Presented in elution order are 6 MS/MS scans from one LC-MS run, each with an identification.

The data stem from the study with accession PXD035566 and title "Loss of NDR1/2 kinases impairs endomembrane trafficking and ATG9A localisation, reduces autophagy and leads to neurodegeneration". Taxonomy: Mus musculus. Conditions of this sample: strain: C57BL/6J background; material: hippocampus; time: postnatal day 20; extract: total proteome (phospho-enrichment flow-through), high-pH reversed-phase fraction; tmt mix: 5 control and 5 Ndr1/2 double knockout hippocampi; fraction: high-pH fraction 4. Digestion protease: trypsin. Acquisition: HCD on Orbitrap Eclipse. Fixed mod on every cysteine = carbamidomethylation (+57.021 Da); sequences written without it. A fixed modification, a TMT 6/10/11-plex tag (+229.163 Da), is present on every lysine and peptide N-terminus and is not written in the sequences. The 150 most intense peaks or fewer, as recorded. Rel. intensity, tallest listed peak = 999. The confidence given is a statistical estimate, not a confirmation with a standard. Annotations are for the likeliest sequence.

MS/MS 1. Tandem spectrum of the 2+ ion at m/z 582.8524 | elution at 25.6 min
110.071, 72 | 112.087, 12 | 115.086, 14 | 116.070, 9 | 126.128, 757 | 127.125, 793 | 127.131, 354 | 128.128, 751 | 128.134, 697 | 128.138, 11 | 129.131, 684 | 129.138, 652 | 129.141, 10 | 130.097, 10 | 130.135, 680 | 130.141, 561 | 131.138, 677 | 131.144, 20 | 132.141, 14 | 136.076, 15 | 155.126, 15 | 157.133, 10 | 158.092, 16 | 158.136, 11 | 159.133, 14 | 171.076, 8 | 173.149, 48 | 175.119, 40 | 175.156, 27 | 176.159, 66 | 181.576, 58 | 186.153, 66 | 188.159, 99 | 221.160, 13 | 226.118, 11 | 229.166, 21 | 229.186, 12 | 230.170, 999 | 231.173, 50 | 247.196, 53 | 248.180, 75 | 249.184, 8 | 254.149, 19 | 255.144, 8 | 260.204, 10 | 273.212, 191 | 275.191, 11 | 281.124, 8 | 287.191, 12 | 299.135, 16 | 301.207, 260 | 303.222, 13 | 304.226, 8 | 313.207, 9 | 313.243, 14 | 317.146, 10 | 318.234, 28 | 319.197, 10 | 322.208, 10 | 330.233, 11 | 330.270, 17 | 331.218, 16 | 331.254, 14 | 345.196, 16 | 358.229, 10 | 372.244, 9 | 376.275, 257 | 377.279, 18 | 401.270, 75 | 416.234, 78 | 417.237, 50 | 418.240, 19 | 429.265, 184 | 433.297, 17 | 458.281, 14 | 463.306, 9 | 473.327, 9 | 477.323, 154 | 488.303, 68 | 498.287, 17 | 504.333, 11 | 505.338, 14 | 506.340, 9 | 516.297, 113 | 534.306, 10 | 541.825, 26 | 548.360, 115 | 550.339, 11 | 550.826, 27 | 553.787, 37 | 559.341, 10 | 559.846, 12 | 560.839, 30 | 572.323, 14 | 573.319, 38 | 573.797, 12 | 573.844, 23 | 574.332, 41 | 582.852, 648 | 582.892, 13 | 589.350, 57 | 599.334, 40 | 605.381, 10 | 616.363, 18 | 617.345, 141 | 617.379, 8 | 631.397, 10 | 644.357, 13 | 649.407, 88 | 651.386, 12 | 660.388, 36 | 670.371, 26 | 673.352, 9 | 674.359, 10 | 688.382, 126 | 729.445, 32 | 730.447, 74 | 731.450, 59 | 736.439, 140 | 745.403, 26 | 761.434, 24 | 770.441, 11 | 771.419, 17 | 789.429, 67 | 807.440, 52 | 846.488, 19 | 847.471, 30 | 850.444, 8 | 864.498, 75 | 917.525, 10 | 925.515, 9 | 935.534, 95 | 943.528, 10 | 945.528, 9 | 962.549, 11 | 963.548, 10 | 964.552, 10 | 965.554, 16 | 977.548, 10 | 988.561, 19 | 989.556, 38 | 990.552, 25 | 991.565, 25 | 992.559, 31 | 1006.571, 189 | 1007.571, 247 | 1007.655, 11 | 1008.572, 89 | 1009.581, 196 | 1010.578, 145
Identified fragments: [(376.275, "y1"), (477.323, "y2"), (548.360, "y3"), (649.407, "y4"), (736.439, "y5"), (864.498, "y6"), (301.207, "b1"), (429.265, "b2"), (516.297, "b3"), (617.345, "b4"), (688.382, "b5"), (789.429, "b6"), (631.397, "y4-18"), (846.488, "y6-18"), (847.471, "y6-17"), (498.287, "b3-18"), (599.334, "b4-18"), (670.371, "b5-18"), (771.419, "b6-18"), (273.212, "a1"), (401.270, "a2"), (488.303, "a3"), (589.350, "a4"), (660.388, "a5"), (761.434, "a6"), (573.844, "p-18(2+)"), (582.852, "p(2+)"), (299.135, "internal QST-18"), (317.146, "internal QST"), (230.170, "intact tag"), (126.128, "reporter ion"), (127.125, "reporter ion"), (127.131, "reporter ion"), (128.128, "reporter ion"), (128.134, "reporter ion"), (128.138, "reporter ion"), (129.131, "reporter ion"), (129.138, "reporter ion"), (129.141, "reporter ion"), (130.135, "reporter ion"), (130.141, "reporter ion"), (131.138, "reporter ion"), (131.144, "reporter ion"), (132.141, "reporter ion 13C"), (231.173, "intact tag 13C"), (377.279, "y1 13C")]
Call: AQSTATK (almost certain)
Mods: only the fixed ones | Precursor error: -1.1 ppm | Explained intensity: 78% | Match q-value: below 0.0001 | Residues whose order the peaks leave open: none

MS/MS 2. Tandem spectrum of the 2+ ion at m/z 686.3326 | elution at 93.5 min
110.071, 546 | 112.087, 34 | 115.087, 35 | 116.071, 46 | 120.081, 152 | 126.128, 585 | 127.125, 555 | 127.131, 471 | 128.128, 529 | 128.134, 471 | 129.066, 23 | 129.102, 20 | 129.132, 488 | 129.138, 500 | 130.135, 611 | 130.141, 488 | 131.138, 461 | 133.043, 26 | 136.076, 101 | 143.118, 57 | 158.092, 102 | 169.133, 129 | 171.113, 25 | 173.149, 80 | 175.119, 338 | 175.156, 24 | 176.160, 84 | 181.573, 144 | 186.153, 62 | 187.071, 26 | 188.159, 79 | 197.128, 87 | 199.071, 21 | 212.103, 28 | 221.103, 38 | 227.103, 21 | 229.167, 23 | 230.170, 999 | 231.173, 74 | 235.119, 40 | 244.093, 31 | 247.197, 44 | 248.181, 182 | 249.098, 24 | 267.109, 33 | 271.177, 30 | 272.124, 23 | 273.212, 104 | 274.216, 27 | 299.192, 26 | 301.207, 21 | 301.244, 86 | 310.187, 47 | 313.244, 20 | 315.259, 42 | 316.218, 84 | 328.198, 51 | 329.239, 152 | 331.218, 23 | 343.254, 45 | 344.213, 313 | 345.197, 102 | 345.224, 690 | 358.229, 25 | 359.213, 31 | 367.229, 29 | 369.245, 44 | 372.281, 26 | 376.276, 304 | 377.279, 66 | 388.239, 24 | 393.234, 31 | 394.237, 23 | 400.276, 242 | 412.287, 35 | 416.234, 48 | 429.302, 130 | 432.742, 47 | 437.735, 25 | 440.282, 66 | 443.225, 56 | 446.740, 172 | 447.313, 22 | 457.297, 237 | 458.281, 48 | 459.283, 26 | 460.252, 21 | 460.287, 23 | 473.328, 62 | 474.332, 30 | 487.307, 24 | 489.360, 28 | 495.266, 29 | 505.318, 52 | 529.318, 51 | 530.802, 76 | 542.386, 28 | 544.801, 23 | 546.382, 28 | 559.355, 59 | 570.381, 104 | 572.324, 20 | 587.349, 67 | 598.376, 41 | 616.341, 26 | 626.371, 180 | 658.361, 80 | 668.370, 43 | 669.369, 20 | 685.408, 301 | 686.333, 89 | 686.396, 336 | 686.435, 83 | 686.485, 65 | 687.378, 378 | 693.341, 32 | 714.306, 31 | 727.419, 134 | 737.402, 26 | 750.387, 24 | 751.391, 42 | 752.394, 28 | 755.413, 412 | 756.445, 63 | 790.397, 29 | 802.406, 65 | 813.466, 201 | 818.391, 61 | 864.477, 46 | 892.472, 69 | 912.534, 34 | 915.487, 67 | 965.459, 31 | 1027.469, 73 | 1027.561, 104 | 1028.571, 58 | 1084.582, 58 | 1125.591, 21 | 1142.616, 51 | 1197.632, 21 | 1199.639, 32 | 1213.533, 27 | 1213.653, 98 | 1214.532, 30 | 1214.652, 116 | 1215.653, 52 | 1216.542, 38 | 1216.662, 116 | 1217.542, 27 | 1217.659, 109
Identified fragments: [(175.119, "y1"), (714.306, "y5"), (1027.469, "y8"), (345.197, "b1"), (416.234, "b2"), (529.318, "b3"), (658.361, "b4"), (818.391, "b5"), (965.459, "b6"), (158.092, "y1-17"), (388.239, "a2"), (790.397, "a5"), (686.333, "p(2+)"), (112.087, "imm. R-17"), (120.081, "imm. F"), (133.043, "imm. C(cam)"), (230.170, "intact tag"), (126.128, "reporter ion"), (127.125, "reporter ion"), (127.131, "reporter ion"), (128.128, "reporter ion"), (128.134, "reporter ion"), (129.132, "reporter ion"), (129.138, "reporter ion"), (130.135, "reporter ion"), (130.141, "reporter ion"), (131.138, "reporter ion"), (231.173, "intact tag 13C")]
Call: DAIECFMTR (highly likely)
Mods: only the fixed ones | Precursor error: -1.4 ppm | Explained intensity: 43% | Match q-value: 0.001 | Residues whose order the peaks leave open: M7-T8

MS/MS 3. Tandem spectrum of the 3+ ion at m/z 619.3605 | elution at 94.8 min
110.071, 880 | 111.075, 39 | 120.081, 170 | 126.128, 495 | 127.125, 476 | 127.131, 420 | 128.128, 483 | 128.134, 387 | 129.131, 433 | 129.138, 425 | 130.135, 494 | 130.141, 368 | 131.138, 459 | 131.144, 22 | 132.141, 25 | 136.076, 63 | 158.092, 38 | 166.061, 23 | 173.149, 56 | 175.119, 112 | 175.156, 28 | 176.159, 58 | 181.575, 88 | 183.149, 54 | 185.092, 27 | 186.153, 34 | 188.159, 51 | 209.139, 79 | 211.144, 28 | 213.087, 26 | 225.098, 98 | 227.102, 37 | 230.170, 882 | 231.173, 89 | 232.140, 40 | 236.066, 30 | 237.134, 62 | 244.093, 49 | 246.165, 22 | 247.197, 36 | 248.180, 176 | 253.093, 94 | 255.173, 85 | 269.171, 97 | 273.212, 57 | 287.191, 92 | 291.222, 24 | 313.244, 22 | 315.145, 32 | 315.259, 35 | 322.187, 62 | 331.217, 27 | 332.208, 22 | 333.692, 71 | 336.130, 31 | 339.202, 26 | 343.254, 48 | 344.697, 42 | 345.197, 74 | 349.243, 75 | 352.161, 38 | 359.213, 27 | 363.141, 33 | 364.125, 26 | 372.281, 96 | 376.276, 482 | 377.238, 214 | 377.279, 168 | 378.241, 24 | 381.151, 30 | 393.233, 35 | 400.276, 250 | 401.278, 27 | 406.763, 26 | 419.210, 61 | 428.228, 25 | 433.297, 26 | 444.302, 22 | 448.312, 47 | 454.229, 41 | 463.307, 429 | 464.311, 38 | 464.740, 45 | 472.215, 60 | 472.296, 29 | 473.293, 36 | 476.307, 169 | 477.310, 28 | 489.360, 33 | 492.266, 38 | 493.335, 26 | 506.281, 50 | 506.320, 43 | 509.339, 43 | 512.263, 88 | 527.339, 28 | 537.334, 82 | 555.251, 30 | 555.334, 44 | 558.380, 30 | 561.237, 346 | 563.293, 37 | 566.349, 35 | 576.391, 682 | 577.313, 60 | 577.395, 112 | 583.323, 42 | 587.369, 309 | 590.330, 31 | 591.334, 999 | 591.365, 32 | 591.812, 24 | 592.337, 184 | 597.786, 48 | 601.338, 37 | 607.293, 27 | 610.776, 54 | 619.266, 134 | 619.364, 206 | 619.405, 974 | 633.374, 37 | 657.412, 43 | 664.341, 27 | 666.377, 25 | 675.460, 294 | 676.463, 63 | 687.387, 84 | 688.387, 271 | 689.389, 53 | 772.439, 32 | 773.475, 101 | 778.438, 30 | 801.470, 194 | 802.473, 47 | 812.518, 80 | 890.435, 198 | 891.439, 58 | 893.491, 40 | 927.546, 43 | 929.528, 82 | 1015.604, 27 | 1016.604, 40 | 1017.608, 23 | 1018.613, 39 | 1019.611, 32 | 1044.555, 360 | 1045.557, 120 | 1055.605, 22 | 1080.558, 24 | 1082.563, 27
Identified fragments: [(376.276, "y1"), (463.307, "y2"), (576.391, "y3"), (675.460, "y4"), (812.518, "y5"), (406.763, "y5(2+)"), (927.546, "y6"), (1055.605, "y7"), (633.374, "y9(2+)"), (377.238, "b1"), (476.307, "b2"), (591.334, "b3"), (688.387, "b4"), (801.470, "b5"), (929.528, "b6"), (1044.555, "b7"), (558.380, "y3-18"), (349.243, "a1"), (448.312, "a2"), (773.475, "a5"), (619.364, "p(3+)"), (183.149, "internal PI-28"), (185.092, "internal DP-28"), (209.139, "internal HV-28"), (211.144, "internal PI"), (213.087, "internal DP"), (225.098, "internal DH-28"), (237.134, "internal HV"), (244.093, "internal QD"), (253.093, "internal DH"), (339.202, "internal PIQ"), (352.161, "internal DHV"), (381.151, "internal QDH"), (454.229, "internal DPIQ"), (110.071, "imm. H"), (120.081, "imm. F"), (230.170, "intact tag"), (126.128, "reporter ion"), (127.125, "reporter ion"), (127.131, "reporter ion"), (128.128, "reporter ion"), (128.134, "reporter ion"), (129.131, "reporter ion"), (129.138, "reporter ion"), (130.135, "reporter ion"), (130.141, "reporter ion"), (131.138, "reporter ion"), (131.144, "reporter ion"), (111.075, "imm. H 13C"), (132.141, "reporter ion 13C"), (231.173, "intact tag 13C"), (377.279, "y1 13C"), (378.241, "b1 13C"), (464.311, "y2 13C"), (477.310, "b2 13C"), (577.395, "y3 13C"), (592.337, "b3 13C"), (676.463, "y4 13C"), (689.389, "b4 13C"), (802.473, "b5 13C"), (1045.557, "b7 13C")]
Call: FVDPIQDHVLSK (almost certain)
Mods: only the fixed ones | Precursor error: -0.7 ppm | Explained intensity: 68% | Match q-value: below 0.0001 | Residues whose order the peaks leave open: none

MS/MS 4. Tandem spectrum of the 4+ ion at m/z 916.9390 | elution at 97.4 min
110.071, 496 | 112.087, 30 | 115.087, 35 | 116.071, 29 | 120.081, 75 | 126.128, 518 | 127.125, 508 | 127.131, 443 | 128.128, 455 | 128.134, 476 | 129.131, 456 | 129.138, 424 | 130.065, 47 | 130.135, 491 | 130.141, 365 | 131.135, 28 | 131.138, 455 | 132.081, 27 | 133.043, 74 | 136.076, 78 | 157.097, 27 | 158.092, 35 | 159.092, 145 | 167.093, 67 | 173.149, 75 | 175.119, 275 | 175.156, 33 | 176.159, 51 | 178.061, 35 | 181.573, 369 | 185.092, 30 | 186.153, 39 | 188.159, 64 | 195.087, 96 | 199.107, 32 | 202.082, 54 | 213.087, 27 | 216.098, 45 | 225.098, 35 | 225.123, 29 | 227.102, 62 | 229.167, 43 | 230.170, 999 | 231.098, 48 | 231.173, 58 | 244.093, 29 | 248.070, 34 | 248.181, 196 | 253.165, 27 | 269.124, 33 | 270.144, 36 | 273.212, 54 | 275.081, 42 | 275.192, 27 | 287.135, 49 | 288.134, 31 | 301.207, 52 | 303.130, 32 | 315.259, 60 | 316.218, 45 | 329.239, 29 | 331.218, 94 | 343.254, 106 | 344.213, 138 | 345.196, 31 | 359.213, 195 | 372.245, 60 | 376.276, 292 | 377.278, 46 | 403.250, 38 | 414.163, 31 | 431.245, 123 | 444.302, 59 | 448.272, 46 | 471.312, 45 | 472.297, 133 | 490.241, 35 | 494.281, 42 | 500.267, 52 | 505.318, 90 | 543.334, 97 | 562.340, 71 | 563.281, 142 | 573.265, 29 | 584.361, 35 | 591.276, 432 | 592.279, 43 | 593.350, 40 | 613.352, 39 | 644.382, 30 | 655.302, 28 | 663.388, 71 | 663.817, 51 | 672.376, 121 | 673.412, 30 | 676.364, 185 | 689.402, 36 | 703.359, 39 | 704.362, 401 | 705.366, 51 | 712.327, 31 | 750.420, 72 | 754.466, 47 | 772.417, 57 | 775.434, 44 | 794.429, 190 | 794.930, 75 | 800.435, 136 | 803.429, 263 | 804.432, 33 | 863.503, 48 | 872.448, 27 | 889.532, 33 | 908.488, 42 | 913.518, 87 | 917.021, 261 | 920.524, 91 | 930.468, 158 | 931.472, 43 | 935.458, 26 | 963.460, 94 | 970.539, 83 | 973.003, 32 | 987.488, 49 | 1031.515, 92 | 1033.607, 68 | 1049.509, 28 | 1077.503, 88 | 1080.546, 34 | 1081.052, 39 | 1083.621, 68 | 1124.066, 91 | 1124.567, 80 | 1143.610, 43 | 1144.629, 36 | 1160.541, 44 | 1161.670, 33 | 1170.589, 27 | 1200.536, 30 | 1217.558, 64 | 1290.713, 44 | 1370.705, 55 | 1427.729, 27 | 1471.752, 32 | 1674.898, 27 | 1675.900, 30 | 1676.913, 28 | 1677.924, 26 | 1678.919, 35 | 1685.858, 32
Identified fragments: [(175.119, "y1"), (490.241, "y3"), (930.468, "y7"), (1031.515, "y8"), (794.429, "y13(2+)"), (908.488, "y15(2+)"), (973.003, "y16(2+)"), (1080.546, "y18(2+)"), (1124.066, "y19(2+)"), (344.213, "b1"), (431.245, "b2"), (591.276, "b3"), (704.362, "b4"), (803.429, "b5"), (963.460, "b6"), (1077.503, "b7"), (158.092, "y1-17"), (287.135, "y2-17"), (1170.589, "y9-17"), (1370.705, "y11-17"), (1471.752, "y12-17"), (1685.858, "y14-17"), (573.265, "b3-18"), (1160.541, "b8-64"), (1217.558, "b9-64"), (316.218, "a1"), (403.250, "a2"), (563.281, "a3"), (676.364, "a4"), (775.434, "a5"), (935.458, "a6"), (1049.509, "a7"), (303.130, "internal SNT"), (110.071, "imm. H"), (112.087, "imm. R-17"), (133.043, "imm. C(cam)"), (159.092, "imm. W"), (230.170, "intact tag"), (126.128, "reporter ion"), (127.125, "reporter ion"), (127.131, "reporter ion"), (128.128, "reporter ion"), (128.134, "reporter ion"), (129.131, "reporter ion"), (129.138, "reporter ion"), (130.135, "reporter ion"), (130.141, "reporter ion"), (131.135, "reporter ion"), (131.138, "reporter ion"), (231.173, "intact tag 13C"), (592.279, "b3 13C"), (705.366, "b4 13C"), (794.930, "y13(2+) 13C"), (804.432, "b5 13C"), (931.472, "y7 13C"), (1081.052, "y18(2+) 13C"), (1124.567, "y19(2+) 13C")]
Call: NSCIVCNM(+15.99)GHSNTEIDVTSLRTPELTWER (almost certain)
Mods: oxidation on M8 | Precursor error: -0.4 ppm | Explained intensity: 64% | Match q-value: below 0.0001 | Residues whose order the peaks leave open: M8-H10, N12-T13, I15-D16, V17-R21, P23-T26, W27-E28
Probable co-eluting peptide: ELAEQLGLSTGEK (2+), giving y1 376.276, b2 472.297, y2 505.318, b3 543.334, y3 562.340, y4 663.388, b4 672.376, y5 750.420, b5 800.435, y6 863.503, b6 913.518, y7 920.524, b7 970.539, y8 1033.607, b8 1083.621, y9 1161.670, y10 1290.713

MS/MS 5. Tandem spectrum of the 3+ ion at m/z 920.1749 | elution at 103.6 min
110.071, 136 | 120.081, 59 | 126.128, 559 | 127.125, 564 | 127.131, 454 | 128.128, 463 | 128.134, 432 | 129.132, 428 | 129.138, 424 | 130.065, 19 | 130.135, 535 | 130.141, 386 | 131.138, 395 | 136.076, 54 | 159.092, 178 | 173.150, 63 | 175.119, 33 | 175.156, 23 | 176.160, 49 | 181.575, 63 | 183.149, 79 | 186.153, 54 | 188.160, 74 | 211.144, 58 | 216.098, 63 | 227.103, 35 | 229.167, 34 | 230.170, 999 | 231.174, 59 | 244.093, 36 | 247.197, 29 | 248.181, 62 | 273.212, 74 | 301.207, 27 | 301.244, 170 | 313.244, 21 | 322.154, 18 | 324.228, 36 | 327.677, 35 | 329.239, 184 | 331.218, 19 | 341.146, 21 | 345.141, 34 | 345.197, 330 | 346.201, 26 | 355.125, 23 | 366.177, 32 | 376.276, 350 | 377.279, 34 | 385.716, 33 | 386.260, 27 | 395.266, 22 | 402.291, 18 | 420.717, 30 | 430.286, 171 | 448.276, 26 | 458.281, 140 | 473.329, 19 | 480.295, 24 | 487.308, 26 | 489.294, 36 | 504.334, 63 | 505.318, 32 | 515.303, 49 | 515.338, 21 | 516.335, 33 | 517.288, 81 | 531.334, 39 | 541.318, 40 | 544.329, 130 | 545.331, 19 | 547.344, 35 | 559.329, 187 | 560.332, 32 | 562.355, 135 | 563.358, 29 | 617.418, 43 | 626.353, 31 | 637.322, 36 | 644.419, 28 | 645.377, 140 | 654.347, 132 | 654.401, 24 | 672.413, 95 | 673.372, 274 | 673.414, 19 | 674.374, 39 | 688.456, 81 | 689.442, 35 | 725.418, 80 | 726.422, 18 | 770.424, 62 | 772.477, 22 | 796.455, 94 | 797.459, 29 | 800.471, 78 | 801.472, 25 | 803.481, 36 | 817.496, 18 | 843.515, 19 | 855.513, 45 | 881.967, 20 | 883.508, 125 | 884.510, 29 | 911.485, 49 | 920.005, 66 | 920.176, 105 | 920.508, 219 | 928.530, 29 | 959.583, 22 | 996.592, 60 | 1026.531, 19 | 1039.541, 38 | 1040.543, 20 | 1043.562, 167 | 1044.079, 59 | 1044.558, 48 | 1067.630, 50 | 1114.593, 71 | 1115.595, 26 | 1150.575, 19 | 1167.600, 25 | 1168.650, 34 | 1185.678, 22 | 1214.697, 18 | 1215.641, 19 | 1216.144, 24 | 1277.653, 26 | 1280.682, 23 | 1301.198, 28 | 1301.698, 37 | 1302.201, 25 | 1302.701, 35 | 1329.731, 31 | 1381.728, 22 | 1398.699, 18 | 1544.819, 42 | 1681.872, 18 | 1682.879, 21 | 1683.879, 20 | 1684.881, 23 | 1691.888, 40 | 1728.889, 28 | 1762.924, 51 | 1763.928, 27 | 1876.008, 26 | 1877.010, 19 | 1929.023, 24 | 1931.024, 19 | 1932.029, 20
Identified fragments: [(376.276, "y1"), (504.334, "y2"), (617.418, "y3"), (688.456, "y4"), (803.481, "y5"), (959.583, "y6"), (480.295, "y6(2+)"), (1185.678, "y8"), (1329.731, "y10"), (1544.819, "y12"), (1691.888, "y13"), (1762.924, "y14"), (881.967, "y14(2+)"), (1876.008, "y15"), (1215.641, "y20(2+)"), (329.239, "b1"), (430.286, "b2"), (544.329, "b3"), (673.372, "b4"), (770.424, "b5"), (883.508, "b6"), (996.592, "b7"), (1067.630, "b8"), (1214.697, "b9"), (487.308, "y2-17"), (1168.650, "y8-17"), (301.244, "a1"), (402.291, "a2"), (516.335, "a3"), (645.377, "a4"), (855.513, "a6"), (920.176, "p(3+)"), (324.228, "internal PIL"), (341.146, "internal NEP"), (345.141, "internal TNE"), (395.266, "internal PILA"), (120.081, "imm. F"), (230.170, "intact tag"), (126.128, "reporter ion"), (127.125, "reporter ion"), (127.131, "reporter ion"), (128.128, "reporter ion"), (128.134, "reporter ion"), (129.132, "reporter ion"), (129.138, "reporter ion"), (130.135, "reporter ion"), (130.141, "reporter ion"), (131.138, "reporter ion"), (231.174, "intact tag 13C"), (377.279, "y1 13C"), (545.331, "b3 13C"), (674.374, "b4 13C"), (884.510, "b6 13C"), (920.508, "p(3+) 13C"), (1216.144, "y20(2+) 13C"), (1763.928, "y14 13C"), (1877.010, "y15 13C")]
Call: VTNEPILAFSQGSPERDALQK (almost certain)
Mods: only the fixed ones | Precursor error: -1.4 ppm | Explained intensity: 66% | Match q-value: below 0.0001 | Residues whose order the peaks leave open: S10-Q11, G12-S13, P14-E15
Probable co-eluting peptide: DITLQQDAYWK (2+), giving b2 458.281, b3 559.329, y2 562.355, b4 672.413, y3 725.418, y4 796.455, b5 800.471, y5 911.485, b6 928.530, y6 1039.541, b7 1043.562, b8 1114.593, y7 1167.600, b9 1277.653, y8 1280.682, y9 1381.728

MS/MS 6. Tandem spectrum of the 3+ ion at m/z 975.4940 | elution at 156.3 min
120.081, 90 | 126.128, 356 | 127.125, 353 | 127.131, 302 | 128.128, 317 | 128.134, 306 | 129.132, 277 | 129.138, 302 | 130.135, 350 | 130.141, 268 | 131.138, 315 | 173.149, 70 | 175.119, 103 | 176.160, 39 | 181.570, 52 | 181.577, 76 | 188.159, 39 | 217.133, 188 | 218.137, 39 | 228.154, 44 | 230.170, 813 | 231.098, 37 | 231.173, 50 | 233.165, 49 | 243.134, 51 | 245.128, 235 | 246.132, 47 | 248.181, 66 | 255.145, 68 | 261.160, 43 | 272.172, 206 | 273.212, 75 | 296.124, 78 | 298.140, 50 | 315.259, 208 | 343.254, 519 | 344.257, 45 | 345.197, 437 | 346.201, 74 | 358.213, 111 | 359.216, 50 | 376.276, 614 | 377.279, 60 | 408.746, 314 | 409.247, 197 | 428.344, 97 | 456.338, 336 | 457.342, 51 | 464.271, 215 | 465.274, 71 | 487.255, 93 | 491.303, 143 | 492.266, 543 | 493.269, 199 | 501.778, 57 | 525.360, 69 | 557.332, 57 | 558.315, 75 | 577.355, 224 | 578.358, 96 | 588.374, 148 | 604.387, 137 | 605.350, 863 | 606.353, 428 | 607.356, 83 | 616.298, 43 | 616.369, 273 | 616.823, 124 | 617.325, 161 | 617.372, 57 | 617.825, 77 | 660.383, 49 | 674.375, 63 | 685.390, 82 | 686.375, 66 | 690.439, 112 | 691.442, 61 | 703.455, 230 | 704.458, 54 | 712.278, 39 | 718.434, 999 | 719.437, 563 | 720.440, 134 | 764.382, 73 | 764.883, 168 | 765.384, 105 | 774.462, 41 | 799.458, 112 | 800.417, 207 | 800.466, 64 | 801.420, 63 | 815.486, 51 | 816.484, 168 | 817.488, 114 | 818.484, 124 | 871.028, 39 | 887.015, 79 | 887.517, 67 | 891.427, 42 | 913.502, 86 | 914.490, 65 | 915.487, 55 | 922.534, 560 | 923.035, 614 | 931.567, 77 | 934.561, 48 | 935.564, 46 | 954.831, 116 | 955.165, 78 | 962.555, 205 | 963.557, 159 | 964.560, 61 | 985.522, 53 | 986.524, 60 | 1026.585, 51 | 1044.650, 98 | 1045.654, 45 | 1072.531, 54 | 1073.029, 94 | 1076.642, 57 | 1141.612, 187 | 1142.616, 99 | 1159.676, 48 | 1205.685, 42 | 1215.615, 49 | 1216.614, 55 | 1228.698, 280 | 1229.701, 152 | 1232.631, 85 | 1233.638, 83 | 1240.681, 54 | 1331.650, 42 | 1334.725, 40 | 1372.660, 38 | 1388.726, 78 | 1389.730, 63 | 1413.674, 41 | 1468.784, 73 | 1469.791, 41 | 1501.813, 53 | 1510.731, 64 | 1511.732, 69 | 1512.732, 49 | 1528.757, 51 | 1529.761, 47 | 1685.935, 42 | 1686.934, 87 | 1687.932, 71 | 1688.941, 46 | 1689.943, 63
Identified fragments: [(175.119, "y1"), (272.172, "y2"), (816.484, "y6"), (408.746, "y6(2+)"), (501.778, "y8(2+)"), (1232.631, "y10"), (616.823, "y10(2+)"), (345.197, "b1"), (492.266, "b2"), (605.350, "b3"), (718.434, "b4"), (815.486, "b5"), (962.555, "b6"), (255.145, "y2-17"), (557.332, "y4-18"), (558.315, "y4-17"), (686.375, "y5-17"), (799.458, "y6-17"), (913.502, "y7-18"), (914.490, "y7-17"), (985.522, "y8-17"), (1215.615, "y10-17"), (464.271, "a2"), (577.355, "a3"), (690.439, "a4"), (934.561, "a6"), (358.213, "internal LPF"), (487.255, "internal PFLE"), (616.298, "internal PFLEE"), (120.081, "imm. F"), (230.170, "intact tag"), (126.128, "reporter ion"), (127.125, "reporter ion"), (127.131, "reporter ion"), (128.128, "reporter ion"), (128.134, "reporter ion"), (129.132, "reporter ion"), (129.138, "reporter ion"), (130.135, "reporter ion"), (130.141, "reporter ion"), (131.138, "reporter ion"), (231.173, "intact tag 13C"), (346.201, "b1 13C"), (359.216, "internal LPF 13C"), (409.247, "y6(2+) 13C"), (465.274, "a2 13C"), (493.269, "b2 13C"), (578.358, "a3 13C"), (606.353, "b3 13C"), (607.356, "b3 13C2"), (617.325, "y10(2+) 13C"), (617.825, "y10(2+) 13C2"), (691.442, "a4 13C"), (719.437, "b4 13C"), (720.440, "b4 13C2"), (800.466, "y6-17 13C"), (817.488, "y6 13C"), (915.487, "y7-17 13C"), (935.564, "a6 13C"), (963.557, "b6 13C"), (964.560, "b6 13C2"), (986.524, "y8-17 13C"), (1216.614, "y10-17 13C"), (1233.638, "y10 13C")]
Call: DFLLPFLEEPM(+15.99)DTEADLQFRPR (almost certain)
Mods: oxidation on M11 | Precursor error: -0.9 ppm | Explained intensity: 58% | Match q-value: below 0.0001 | Residues whose order the peaks leave open: L7-D12, T13-E14, A15-D16, L17-R20